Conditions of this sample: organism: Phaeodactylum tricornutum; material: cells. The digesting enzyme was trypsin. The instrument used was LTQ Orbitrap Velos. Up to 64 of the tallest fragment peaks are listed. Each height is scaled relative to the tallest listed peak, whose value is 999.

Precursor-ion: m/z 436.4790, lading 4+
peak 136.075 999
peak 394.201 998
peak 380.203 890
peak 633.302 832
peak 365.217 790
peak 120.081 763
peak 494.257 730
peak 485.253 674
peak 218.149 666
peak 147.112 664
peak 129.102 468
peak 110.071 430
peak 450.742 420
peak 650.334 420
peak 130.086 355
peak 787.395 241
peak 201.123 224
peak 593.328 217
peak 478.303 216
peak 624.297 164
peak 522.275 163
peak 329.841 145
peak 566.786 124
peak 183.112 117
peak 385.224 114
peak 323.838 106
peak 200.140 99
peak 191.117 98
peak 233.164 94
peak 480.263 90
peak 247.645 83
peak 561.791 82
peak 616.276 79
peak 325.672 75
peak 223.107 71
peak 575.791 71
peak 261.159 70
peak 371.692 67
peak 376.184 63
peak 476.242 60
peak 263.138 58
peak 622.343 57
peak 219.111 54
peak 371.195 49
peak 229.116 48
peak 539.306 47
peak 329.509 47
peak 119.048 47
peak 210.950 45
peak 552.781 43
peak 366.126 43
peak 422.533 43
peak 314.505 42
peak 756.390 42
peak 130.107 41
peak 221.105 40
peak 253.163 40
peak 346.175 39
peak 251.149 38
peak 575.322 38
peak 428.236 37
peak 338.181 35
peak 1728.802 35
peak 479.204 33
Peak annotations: y1 = 147.112, y2 = 218.149, y3 = 365.217, y3²⁺ = 183.112, y4 = 478.303, y5 = 593.328, y6 = 756.390, b4 = 522.275, b5 = 650.334, b5²⁺ = 325.672, b6 = 787.395, b6²⁺ = 394.201, b6³⁺ = 263.138, b7²⁺ = 450.742, b8²⁺ = 494.257, b8³⁺ = 329.841, b9²⁺ = 575.791, b10²⁺ = 633.302, b10³⁺ = 422.533, y1-H2O = 129.102, y1-NH3 = 130.086, y2-H2O = 200.140, y2-NH3 = 201.123, y5-H2O = 575.322, b2-NH3 = 253.163, b8-H2O²⁺ = 485.253, b9-H2O²⁺ = 566.786, b10-H2O²⁺ = 624.297, a5 = 622.343, int(FA-CO) = 191.117, int(FA) = 219.111, int(DL) = 229.116, int(LF-CO) = 233.164, int(HL) = 251.149, int(LF) = 261.159, int(HLS) = 338.181, int(SYD) = 366.126, int(DLF) = 376.184, imm H = 110.071, imm F = 120.081, imm Y = 136.075, y1-H2O M+1 = 130.107
Top candidate: IRDHQHLSYDLFAK 0.99
Molecular formula: C79H119N23O22 | Precursor mass error: -1.8 ppm | Backbone bonds with an ion: 10 of 13 | Stretches of unproven order: I1-H4